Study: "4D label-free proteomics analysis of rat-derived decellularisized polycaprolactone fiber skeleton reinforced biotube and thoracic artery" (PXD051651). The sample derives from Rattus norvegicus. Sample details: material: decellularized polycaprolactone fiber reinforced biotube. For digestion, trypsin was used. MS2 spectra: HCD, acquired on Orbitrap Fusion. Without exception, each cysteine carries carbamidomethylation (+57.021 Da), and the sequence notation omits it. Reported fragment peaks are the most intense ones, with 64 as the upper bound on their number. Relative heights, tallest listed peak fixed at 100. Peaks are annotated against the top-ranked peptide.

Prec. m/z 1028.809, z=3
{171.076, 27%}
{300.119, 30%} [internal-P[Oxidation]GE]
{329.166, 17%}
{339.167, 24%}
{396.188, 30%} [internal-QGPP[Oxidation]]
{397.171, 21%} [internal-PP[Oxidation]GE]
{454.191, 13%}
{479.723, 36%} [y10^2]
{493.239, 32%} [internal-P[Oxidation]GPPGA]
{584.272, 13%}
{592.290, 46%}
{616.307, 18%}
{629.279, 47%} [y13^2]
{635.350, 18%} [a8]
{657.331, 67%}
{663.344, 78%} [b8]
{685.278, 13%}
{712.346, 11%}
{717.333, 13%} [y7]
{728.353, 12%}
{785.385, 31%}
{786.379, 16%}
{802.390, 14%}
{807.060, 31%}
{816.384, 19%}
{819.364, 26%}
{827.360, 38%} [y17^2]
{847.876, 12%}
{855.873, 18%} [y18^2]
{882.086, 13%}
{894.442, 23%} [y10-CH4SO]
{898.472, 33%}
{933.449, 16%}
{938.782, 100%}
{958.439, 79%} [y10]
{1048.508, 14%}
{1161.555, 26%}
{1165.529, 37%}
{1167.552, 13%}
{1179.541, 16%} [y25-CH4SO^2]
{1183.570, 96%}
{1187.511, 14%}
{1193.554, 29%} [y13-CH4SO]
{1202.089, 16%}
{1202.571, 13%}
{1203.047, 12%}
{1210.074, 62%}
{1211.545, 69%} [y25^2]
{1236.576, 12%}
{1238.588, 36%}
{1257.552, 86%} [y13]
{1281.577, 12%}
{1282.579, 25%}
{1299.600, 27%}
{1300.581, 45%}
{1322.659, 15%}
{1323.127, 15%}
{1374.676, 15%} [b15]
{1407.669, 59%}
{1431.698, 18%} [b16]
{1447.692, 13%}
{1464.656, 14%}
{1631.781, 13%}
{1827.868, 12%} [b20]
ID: GLP[Oxidation]GPPGAPGPQGFQGPP[Oxidation]GEP[Oxidation]GEP[Oxidation]GASGPM[Oxidation]GPR (confidence 25%); alternatively GLP[Oxidation]GPPGAP[Oxidation]GPQGFQGPPGEP[Oxidation]GEP[Oxidation]GASGPM[Oxidation]GPR (confidence 10%); alternatively another sequence or form (confidence 65%)
The peaks do not settle the modification site.
Precursor neutral mass: 3083.405 Da